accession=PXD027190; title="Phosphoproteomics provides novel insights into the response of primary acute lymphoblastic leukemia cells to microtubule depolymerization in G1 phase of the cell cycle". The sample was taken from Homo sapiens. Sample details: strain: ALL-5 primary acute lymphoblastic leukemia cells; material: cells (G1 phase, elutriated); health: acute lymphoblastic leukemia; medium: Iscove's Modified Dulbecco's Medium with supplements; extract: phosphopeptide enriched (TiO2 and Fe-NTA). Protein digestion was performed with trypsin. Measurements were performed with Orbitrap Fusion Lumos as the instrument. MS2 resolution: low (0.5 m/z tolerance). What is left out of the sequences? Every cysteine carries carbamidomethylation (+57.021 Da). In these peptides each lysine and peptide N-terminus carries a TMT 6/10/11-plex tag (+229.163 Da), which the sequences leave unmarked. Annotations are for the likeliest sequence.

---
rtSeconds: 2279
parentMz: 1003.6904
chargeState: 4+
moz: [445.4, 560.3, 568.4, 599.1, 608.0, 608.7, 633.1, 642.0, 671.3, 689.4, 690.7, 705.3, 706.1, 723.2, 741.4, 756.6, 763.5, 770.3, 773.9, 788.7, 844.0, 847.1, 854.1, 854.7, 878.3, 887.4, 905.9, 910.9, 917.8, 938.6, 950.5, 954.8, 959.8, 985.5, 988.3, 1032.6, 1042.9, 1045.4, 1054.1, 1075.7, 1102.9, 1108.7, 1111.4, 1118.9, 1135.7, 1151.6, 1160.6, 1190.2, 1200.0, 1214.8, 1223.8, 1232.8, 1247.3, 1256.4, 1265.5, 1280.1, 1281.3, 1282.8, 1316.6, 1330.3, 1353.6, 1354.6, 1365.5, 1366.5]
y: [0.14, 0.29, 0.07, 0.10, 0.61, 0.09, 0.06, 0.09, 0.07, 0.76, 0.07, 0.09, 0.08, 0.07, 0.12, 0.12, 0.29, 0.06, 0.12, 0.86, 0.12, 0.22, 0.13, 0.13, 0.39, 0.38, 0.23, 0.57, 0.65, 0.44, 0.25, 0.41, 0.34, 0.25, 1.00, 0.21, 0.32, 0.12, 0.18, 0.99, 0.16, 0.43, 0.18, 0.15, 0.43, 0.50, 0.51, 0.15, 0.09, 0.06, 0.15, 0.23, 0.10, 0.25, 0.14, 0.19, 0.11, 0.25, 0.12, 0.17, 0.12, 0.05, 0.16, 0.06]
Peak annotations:
445.4  y4
560.3  y5
568.4  y10²⁺
599.1  b6-H3PO4²⁺
642.0  y11²⁺
671.3  y6-H2O
689.4  y6
788.7  y7
847.1  y15²⁺
887.4  b10²⁺ or b18³⁺
917.8  y8
988.3  b12²⁺
1108.7  b24³⁺
1135.7  y10
1151.6  b15-H2O²⁺ or b25³⁺
1190.2  b26³⁺
1281.3  b18-H3PO4²⁺
1282.8  y11
1330.3  b18²⁺
1353.6  y12
1354.6  y12+i
Proposed peptides:
1) QQFHS[Phospho]KPVDS[Phospho]DSDDDPLEAFM[Oxidation]AEVEDQAAR: 75%
2) QQFHSKPVDS[Phospho]DS[Phospho]DDDPLEAFM[Oxidation]AEVEDQAAR: 20%
From protein: ATP-dependent RNA helicase DDX42 (DDX42, Q86XP3); Residues: 100-129; Observed mass: 4010.732 Da